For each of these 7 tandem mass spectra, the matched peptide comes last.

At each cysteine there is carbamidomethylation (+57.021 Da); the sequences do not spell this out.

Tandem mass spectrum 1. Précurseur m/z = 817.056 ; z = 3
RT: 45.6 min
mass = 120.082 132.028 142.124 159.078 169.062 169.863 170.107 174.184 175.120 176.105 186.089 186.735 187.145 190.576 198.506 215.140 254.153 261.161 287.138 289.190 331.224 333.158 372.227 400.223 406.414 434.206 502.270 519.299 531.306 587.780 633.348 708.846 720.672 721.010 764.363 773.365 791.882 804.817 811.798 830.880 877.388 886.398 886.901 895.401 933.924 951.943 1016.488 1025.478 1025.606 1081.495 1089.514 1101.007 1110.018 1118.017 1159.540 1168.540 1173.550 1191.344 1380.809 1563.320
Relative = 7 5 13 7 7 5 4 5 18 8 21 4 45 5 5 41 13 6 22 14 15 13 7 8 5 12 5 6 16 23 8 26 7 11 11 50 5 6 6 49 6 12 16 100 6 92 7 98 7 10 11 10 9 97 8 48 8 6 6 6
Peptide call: ITGQFIEDEIESGPAESDAERR, probability 0.99
Theoretical neutral mass: 2448.1405 Da | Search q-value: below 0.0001 | Observed mass: 2448.146 Da
Annotation: 895.401 = y16(2+) | 1025.478 = y18(2+) | 1118.017 = y20(2+) | 951.943 = y17(2+) | 773.365 = y14(2+) | 830.880 = y15(2+) | 1168.540 = y21(2+) | 187.145 = a2 | 215.140 = b2 | 708.846 = y13(2+) | 587.780 = y11(2+) | 287.138 = int(TGQ) | 186.089 = int(GQ) | 175.120 = y1 | 531.306 = y4 | 886.901 = y16-H2O(2+) M+1 | 331.224 = y2 | 333.158 = int(GQF) | 254.153 = b3-H2O | 434.206 = int(TGQF) | 886.398 = y16-H2O(2+) | 764.363 = y14-H2O(2+) | 1089.514 = y19(2+) | 1159.540 = y21-H2O(2+) | 400.223 = b4 | 120.082 = imm F | 372.227 = a4 | 159.078 = int(TG) | 261.161 = int(FI)

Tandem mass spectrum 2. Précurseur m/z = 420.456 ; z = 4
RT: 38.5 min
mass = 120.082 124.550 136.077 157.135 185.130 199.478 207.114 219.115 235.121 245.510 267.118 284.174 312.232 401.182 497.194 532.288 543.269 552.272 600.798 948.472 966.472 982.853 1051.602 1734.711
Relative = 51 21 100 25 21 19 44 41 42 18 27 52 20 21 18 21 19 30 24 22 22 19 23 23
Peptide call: LAYMPHTYFVGDHK, probability 0.90
Theoretical neutral mass: 1677.7973 Da | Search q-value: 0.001 | Observed mass: 1677.795 Da
Annotation: 136.077 = imm Y | 284.174 = y2 | 120.082 = imm F | 235.121 = int(PH) | 552.272 = y9(2+) | 157.135 = a2 | 600.798 = y10(2+) | 966.472 = y8 | 948.472 = y8-H2O | 185.130 = b2 | 543.269 = y9-H2O(2+)

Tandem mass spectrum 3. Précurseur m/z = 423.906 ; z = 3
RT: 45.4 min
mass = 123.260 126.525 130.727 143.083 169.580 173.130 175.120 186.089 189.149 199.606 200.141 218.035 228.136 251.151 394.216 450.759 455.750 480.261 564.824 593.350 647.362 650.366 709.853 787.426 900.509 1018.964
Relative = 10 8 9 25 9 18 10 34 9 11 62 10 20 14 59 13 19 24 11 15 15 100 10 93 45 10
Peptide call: AANILHGLGFTR, probability 0.99
Theoretical neutral mass: 1268.6990 Da | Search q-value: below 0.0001 | Observed mass: 1268.696 Da
Annotation: 650.366 = y6 | 787.426 = y7 | 200.141 = int(NI-CO) | 394.216 = y7(2+) | 900.509 = y8 | 186.089 = int(AN) | 143.083 = b2 | 480.261 = y4 | 228.136 = int(NI) | 593.350 = y5 | 251.151 = int(LH) | 450.759 = y8(2+) | 175.120 = y1

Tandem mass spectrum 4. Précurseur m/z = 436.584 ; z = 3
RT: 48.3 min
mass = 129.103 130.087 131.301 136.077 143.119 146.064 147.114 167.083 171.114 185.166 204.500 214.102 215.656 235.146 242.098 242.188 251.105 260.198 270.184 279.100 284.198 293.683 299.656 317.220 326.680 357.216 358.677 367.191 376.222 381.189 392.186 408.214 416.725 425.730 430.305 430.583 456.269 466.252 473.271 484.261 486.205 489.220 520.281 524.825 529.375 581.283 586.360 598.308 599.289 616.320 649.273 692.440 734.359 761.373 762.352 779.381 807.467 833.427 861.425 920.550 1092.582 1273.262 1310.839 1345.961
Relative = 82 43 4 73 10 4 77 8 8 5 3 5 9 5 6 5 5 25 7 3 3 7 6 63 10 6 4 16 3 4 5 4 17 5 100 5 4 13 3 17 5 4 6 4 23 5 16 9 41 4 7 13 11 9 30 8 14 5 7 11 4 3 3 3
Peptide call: QMKLDYVLGLK, probability 0.99
Theoretical neutral mass: 1306.7319 Da | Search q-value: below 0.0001 | Observed mass: 1306.730 Da
Annotation: 430.305 = y4 | 129.103 = y1-H2O | 147.114 = y1 | 136.077 = imm Y | 317.220 = y3 | 130.087 = y1-NH3 | 599.289 = b5-NH3 | 762.352 = b6-NH3 | 260.198 = y2 | 529.375 = y5 | 484.261 = b4-NH3 | 807.467 = y7 | 692.440 = y6 | 920.550 = y8 | 143.119 = int(LG-CO) | 598.308 = b5-H2O | 215.656 = y4(2+) | 761.373 = b6-H2O | 171.114 = int(LG) | 779.381 = b6 | 270.184 = int(VLG) | 861.425 = b7-NH3 | 520.281 = int(KLDY) | 299.656 = b5-H2O(2+) | 357.216 = int(KLD) | 242.098 = b2-H2O | 430.583 = prec-H2O(3+) | 242.188 = y2-H2O | 251.105 = int(DY-CO) | 392.186 = int(LDY) | 616.320 = b5 | 381.189 = b6-H2O(2+) | 524.825 = y9(2+) | 376.222 = int(YVL) | 279.100 = int(DY) | 284.198 = int(LGL)

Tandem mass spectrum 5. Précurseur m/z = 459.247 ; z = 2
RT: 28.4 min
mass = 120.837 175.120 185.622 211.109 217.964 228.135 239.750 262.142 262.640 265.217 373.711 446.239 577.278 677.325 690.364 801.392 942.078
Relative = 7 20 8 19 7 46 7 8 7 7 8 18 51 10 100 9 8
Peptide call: VQLMAAER, probability 0.99
Theoretical neutral mass: 916.4800 Da | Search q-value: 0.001 | Observed mass: 916.479 Da
Annotation: 690.364 = y6 | 577.278 = y5 | 228.135 = b2 | 175.120 = y1 | 211.109 = b2-NH3 | 446.239 = y4 | 801.392 = y7-NH3

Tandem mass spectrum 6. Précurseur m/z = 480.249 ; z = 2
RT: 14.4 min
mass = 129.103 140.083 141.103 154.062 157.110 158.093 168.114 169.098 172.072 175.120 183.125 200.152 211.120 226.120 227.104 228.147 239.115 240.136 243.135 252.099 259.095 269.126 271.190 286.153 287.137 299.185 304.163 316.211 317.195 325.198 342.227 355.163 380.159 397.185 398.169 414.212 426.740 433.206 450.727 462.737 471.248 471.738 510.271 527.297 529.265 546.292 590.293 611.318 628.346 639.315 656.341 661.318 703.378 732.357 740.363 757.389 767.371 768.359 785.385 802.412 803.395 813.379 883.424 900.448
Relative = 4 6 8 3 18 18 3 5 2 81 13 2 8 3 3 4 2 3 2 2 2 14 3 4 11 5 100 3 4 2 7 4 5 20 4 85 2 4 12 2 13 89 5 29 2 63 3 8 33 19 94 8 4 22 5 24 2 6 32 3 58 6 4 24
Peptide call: RAADLEER, probability 0.99
Theoretical neutral mass: 958.4832 Da | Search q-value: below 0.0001 | Observed mass: 958.483 Da
Annotation: 304.163 = y2 | 656.341 = b6 | 471.738 = prec-NH3(2+) | 414.212 = b4 | 175.120 = y1 | 546.292 = y4 | 803.395 = y7 | 628.346 = a6 | 785.385 = b7 | 527.297 = b5 | 757.389 = a7 | 732.357 = y6 | 397.185 = b4-NH3 | 639.315 = b6-NH3 | 158.093 = y1-NH3 | 157.110 = y1-H2O | 471.248 = prec-H2O(2+) | 287.137 = y2-NH3 | 661.318 = y5 | 211.120 = b2-NH3 | 768.359 = b7-NH3 | 510.271 = b5-NH3 | 299.185 = b3 | 286.153 = y2-H2O | 228.147 = b2 | 433.206 = y3 | 271.190 = a3 | 243.135 = int(LE) | 200.152 = a2 | 767.371 = b7-H2O | 529.265 = y4-NH3 | 259.095 = int(EE)

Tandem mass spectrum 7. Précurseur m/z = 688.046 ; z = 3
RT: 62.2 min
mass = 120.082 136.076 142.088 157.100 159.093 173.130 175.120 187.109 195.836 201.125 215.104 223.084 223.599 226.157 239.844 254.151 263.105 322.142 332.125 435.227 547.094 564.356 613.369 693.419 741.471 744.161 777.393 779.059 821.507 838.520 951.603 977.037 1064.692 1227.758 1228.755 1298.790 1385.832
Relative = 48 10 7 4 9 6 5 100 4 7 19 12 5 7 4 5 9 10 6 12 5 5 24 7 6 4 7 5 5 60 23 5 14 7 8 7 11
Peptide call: DVFDSISAYIIPKPQIQK, probability 0.99
Theoretical neutral mass: 2061.1146 Da | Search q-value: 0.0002 | Observed mass: 2061.116 Da
Annotation: 187.109 = a2 | 838.520 = y7 | 120.082 = imm F | 613.369 = y5 | 951.603 = y8 | 215.104 = b2 | 1064.692 = y9 | 435.227 = int(ISAY) | 1385.832 = y12 | 322.142 = int(SAY) | 136.076 = imm Y | 263.105 = int(FD) | 1228.755 = y10 M+1 | 201.125 = int(SI) | 1298.790 = y11 | 226.157 = int(PK) | 693.419 = y12(2+) | 1227.758 = y10 | 173.130 = int(SI-CO) | 741.471 = y6 | 564.356 = int(PKPQI) | 821.507 = y7-NH3

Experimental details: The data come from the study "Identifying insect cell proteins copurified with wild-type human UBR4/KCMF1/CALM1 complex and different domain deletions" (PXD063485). organism=Trichoplusia ni. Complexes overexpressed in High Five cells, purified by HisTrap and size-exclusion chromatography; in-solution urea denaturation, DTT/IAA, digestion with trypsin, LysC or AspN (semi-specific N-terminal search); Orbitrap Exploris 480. Sample details: strain: High Five cells; material: purified recombinant human UBR4/KCMF1/CALM1 complex with copurified insect proteins; extract: HisTrap affinity and size-exclusion purification. Proteins were proteolysed with trypsin. The instrument in this experiment was Orbitrap Exploris 480; ions were fragmented by HCD.